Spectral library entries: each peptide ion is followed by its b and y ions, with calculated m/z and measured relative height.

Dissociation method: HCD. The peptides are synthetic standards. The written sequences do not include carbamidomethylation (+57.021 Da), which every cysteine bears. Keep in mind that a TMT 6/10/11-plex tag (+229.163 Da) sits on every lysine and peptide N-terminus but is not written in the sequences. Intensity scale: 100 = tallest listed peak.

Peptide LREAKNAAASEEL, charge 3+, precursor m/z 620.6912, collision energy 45
(132.102 100) [y(1)]
(250.181 11) [b(2)^2]
(261.145 3) [y(2)]
(314.703 6) [b(3)^2]
(343.254 18) [b(1)]
(585.872 53) [b(6)^2]
(621.390 81) [b(7)^2]
(628.398 8) [b(3)]
(656.909 96) [b(8)^2]
(692.427 45) [b(9)^2]
(699.435 12) [b(4)]
(735.943 21) [b(10)^2]
(800.465 9) [b(11)^2]

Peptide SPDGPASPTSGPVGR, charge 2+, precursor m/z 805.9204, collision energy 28
(175.119 5) [y(1)]
(232.140 2) [y(2)]
(317.202 52) [b(1)]
(428.262 2) [y(4)]
(485.283 3) [y(5)]
(529.282 100) [b(3)]
(541.783 1) [y(12)^2]
(572.315 2) [y(6)]
(586.303 6) [b(4)]
(647.823 16) [y(14)^2]
(754.393 6) [b(6)]
(770.416 10) [y(8)]
(841.425 10) [b(7)]
(857.448 4) [y(9)]
(1082.559 51) [y(12)]
(1126.558 2) [b(10)]
(1183.579 2) [b(11)]
(1294.639 17) [y(14)]

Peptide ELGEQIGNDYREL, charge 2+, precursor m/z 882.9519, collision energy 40
(359.213 78) [b(1)]
(417.246 10) [y(3)]
(472.297 22) [b(2)]
(529.318 19) [b(3)]
(580.309 100) [y(4)]
(658.361 37) [b(4)]
(695.336 4) [y(5)]
(786.419 45) [b(5)]
(866.400 7) [y(7)]
(899.504 8) [b(6)]
(1070.568 4) [b(8)]
(1107.543 6) [y(9)]
(1185.595 10) [b(9)]
(1293.607 6) [y(11)]

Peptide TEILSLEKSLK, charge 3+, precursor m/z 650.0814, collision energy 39
(331.218 43) [b(1)]
(376.276 78) [y(1)]
(460.260 100) [b(2)]
(467.328 75) [y(4)^2]
(489.360 27) [y(2)]
(531.850 26) [y(5)^2]
(573.345 59) [b(3)]
(576.392 53) [y(3)]
(588.392 18) [y(6)^2]
(631.908 49) [y(7)^2]
(686.429 43) [b(4)]
(686.926 24) [b(8)^2]
(688.450 44) [y(8)^2]
(730.442 22) [b(9)^2]
(744.992 33) [y(9)^2]
(773.461 30) [b(5)]
(786.984 15) [b(10)^2]
(809.513 23) [y(10)^2]
(886.545 15) [b(6)]
(933.650 8) [y(4)]
(1015.587 15) [b(7)]
(1062.692 6) [y(5)]
(1175.776 5) [y(6)]
(1262.808 7) [y(7)]
(1375.892 2) [y(8)]

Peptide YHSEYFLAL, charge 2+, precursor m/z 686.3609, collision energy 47
(132.102 20) [y(1)]
(203.139 14) [y(2)]
(373.687 100) [b(4)^2]
(393.234 87) [b(1)]
(455.219 15) [b(5)^2]
(530.292 83) [b(2)]
(617.324 36) [b(3)]
(746.367 68) [b(4)]
(909.430 12) [b(5)]
(1056.499 2) [b(6)]

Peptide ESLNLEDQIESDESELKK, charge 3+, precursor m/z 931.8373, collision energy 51
(359.213 71) [b(1)]
(376.276 29) [y(1)]
(446.245 92) [b(2)]
(559.329 44) [b(3)]
(673.372 100) [b(4)]
(733.534 4) [y(2)]
(786.456 16) [b(5)]
(846.618 3) [y(3)]
(915.498 9) [b(6)]
(1030.525 15) [b(7)]
(1158.584 3) [b(8)]

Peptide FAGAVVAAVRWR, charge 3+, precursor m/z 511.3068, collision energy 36
(175.119 45) [y(1)]
(308.688 2) [y(4)^2]
(344.206 5) [y(5)^2]
(361.198 15) [y(2)]
(377.239 11) [b(1)]
(379.725 10) [y(6)^2]
(429.259 12) [y(7)^2]
(448.276 6) [b(2)]
(478.793 4) [y(8)^2]
(505.297 31) [b(3)]
(514.312 2) [y(9)^2]
(517.299 4) [y(3)]
(542.822 11) [y(10)^2]
(576.334 100) [b(4)]
(578.341 32) [y(11)^2]
(586.361 31) [b(10)^2]
(616.368 6) [y(4)]
(675.403 96) [b(5)]
(679.401 9) [b(11)^2]
(687.405 39) [y(5)]
(758.442 17) [y(6)]
(774.471 15) [b(6)]
(845.508 5) [b(7)]
(857.510 7) [y(7)]
(916.545 2) [b(8)]
(956.579 2) [y(8)]
(1084.637 2) [y(10)]

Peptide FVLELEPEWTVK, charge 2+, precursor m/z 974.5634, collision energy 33
(376.276 53) [y(1)]
(377.239 49) [b(1)]
(475.344 20) [y(2)]
(476.307 53) [b(2)]
(494.787 1) [y(6)^2]
(576.392 25) [y(3)]
(589.391 34) [b(3)]
(718.434 63) [b(4)]
(762.471 21) [y(4)]
(831.518 39) [b(5)]
(891.514 4) [y(5)]
(960.560 94) [b(6)]
(988.567 100) [y(6)]
(1057.613 2) [b(7)]
(1117.609 22) [y(7)]
(1186.656 10) [b(8)]
(1230.693 17) [y(8)]
(1359.736 12) [y(9)]
(1372.735 3) [b(9)]
(1472.820 13) [y(10)]
(1473.783 8) [b(10)]
(1571.888 6) [y(11)]
(1572.851 6) [b(11)]

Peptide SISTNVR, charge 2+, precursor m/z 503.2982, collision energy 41
(175.119 100) [y(1)]
(274.187 8) [y(2)]
(317.202 23) [b(1)]
(388.230 6) [y(3)]
(430.286 25) [b(2)]
(517.318 36) [b(3)]
(576.310 21) [y(5)]
(618.366 34) [b(4)]
(689.394 10) [y(6)]
(732.409 60) [b(5)]

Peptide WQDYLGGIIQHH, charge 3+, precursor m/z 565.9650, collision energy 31
(156.077 15) [y(1)]
(267.643 7) [y(4)^2]
(293.136 19) [y(2)]
(324.185 5) [y(5)^2]
(352.696 7) [y(6)^2]
(381.206 19) [y(7)^2]
(416.250 5) [b(1)]
(421.194 12) [y(3)]
(437.748 8) [y(8)^2]
(534.278 31) [y(4)]
(544.308 9) [b(2)]
(647.362 5) [y(5)]
(659.335 100) [b(3)]
(704.384 13) [y(6)]
(761.405 72) [y(7)]
(822.398 77) [b(4)]
(874.489 10) [y(8)]
(935.482 9) [b(5)]
(992.504 3) [b(6)]
(1049.525 13) [b(7)]
(1162.609 2) [b(8)]